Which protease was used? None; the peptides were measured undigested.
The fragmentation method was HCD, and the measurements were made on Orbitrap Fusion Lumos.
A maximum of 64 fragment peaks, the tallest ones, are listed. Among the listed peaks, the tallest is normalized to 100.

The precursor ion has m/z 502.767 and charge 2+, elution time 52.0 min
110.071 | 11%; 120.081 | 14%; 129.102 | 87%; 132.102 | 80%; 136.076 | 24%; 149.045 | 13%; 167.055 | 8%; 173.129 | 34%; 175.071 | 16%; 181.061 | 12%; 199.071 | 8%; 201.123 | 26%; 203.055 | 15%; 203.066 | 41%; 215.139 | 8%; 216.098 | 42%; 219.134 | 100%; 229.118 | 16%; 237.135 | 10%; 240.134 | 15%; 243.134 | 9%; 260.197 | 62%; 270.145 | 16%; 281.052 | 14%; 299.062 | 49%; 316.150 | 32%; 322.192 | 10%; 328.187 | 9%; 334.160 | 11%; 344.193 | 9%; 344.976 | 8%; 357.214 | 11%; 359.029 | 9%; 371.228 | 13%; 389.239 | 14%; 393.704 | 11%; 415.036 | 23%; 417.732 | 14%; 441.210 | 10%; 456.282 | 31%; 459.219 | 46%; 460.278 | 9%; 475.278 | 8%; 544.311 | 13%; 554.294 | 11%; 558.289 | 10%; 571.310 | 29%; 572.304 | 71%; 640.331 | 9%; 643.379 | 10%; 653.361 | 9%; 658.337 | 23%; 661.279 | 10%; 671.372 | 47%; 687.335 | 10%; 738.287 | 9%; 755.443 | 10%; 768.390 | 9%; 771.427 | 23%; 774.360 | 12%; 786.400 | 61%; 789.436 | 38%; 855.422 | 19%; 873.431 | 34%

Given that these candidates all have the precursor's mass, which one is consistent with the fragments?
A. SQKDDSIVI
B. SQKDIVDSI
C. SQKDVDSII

Option B.

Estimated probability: 99%
Peak identities: 132.102 -> y1 | 175.071 -> int. DS-CO | 199.071 -> b2-NH3 | 201.123 -> y2-H2O | 203.066 -> int. DS | 216.098 -> b2 | 219.134 -> y2 | 229.118 -> int. DI | 316.150 -> y3-H2O | 328.187 -> int. DIV | 334.160 -> y3 | 344.193 -> b3 | 357.214 -> int. KDI | 393.704 -> b7++ | 441.210 -> b4-H2O | 456.282 -> int. KDIV | 459.219 -> b4 | 544.311 -> a5 | 554.294 -> b5-H2O | 572.304 -> b5 | 643.379 -> a6 | 653.361 -> b6-H2O | 671.372 -> b6 | 768.390 -> b7-H2O | 771.427 -> y7-H2O | 786.400 -> b7 | 789.436 -> y7 | 855.422 -> b8-H2O | 873.431 -> b8